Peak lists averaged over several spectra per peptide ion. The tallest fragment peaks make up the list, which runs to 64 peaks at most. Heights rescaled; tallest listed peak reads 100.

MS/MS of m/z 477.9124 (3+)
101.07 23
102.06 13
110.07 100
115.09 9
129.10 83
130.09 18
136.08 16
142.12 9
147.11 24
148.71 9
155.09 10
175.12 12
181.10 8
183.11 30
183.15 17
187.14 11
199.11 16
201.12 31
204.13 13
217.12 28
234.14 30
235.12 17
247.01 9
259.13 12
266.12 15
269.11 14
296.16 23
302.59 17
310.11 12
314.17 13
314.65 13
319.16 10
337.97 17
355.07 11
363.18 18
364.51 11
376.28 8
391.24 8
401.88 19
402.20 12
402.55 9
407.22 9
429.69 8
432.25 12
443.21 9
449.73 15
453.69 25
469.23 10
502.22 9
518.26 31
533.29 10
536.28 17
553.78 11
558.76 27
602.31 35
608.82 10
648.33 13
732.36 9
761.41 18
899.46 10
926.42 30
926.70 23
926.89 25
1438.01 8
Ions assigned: 147.11 (y1 +K) | 234.14 (y2 +S) | 363.18 (y3 +E) | 533.29 (y5 +AV) | 648.33 (y6 +D) | 761.41 (y7 +I) | 449.73 (y8(2+) +H) | 518.26 (y9(2+) +H) | 553.78 (y10(2+) +A) | 602.31 (y11(2+) +P) | 401.88 (y11(3+)) | 899.46 (b8) | 129.10 (y1-H2O) | 130.09 (y1-NH3) | 217.12 (y2-NH3) | 201.12 (a2) | 443.21 (int. PAHH) | 102.06 (E immonium) | 110.07 (H immonium)
Best hit: LDPAHHIDAVESK, 99%
PTMs: none | Elemental formula: C62H98N18O21 | Cleavages seen: 10 of 12

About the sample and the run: The sample was obtained from Escherichia coli. Peptides were fragmented with HCD.